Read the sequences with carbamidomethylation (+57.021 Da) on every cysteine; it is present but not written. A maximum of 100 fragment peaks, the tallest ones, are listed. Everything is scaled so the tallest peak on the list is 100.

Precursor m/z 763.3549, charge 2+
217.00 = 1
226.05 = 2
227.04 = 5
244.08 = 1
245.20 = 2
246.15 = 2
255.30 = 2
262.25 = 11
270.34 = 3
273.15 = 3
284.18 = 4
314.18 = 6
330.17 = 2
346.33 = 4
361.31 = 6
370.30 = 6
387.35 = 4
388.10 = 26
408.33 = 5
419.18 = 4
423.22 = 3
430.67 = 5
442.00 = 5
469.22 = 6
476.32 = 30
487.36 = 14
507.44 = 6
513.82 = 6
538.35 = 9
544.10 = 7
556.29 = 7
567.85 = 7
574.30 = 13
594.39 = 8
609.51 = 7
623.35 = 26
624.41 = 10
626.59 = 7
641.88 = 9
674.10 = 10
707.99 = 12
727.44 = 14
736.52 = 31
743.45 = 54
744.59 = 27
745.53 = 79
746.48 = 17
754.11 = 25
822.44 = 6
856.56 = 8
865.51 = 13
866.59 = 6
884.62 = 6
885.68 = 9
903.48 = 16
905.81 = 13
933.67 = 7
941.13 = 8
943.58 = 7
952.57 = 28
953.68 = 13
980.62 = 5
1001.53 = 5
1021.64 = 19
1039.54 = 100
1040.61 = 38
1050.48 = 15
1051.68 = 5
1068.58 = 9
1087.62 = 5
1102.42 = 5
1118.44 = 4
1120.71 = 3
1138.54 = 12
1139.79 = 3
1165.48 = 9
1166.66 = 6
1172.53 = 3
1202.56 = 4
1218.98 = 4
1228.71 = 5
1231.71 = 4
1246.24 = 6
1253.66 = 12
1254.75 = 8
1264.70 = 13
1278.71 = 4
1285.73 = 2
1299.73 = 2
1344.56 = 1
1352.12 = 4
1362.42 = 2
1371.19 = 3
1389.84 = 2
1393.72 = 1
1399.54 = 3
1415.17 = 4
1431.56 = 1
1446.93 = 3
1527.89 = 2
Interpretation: (+42.01)-TEDVSSEIFDVSR
Estimated probability: 85%
PTMs: acetylation on the N-terminus | Calculated mass: 1524.6944 Da | Share of listed intensity explained: 49% | Bonds covered: 10 of 12 | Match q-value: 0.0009 | Protein: TSC22 domain family protein 2 (TSC22D2, O75157) | Species: Homo sapiens | Order not shown by the fragments: T1-E2, S12-R13
Peak annotations: 255.30 = b(2)-H2O, 262.25 = y(2), 273.15 = b(2), 361.31 = y(3), 370.30 = b(3)-H2O, 388.10 = b(3), 469.22 = b(4)-H2O, 476.32 = y(4), 487.36 = b(4), 556.29 = b(5)-H2O, 574.30 = b(5), 623.35 = y(5), 624.41 = y(5) M+1, 736.52 = y(6), 865.51 = y(7), 866.59 = y(7) M+1, 903.48 = b(8), 952.57 = y(8), 953.68 = y(8) M+1, 1021.64 = y(9)-H2O, 1039.54 = y(9), 1040.61 = y(9) M+1, 1050.48 = b(9), 1120.71 = y(10)-H2O, 1138.54 = y(10), 1165.48 = b(10), 1166.66 = b(10) M+1, 1253.66 = y(11), 1254.75 = y(11) M+1, 1264.70 = b(11)

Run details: The sample is from Homo sapiens. Sample details: strain: MCF-7; material: cells; extract: immunoprecipitate, in-gel trypsin digest. Protease: trypsin. MS2 resolution: low (0.5 m/z tolerance).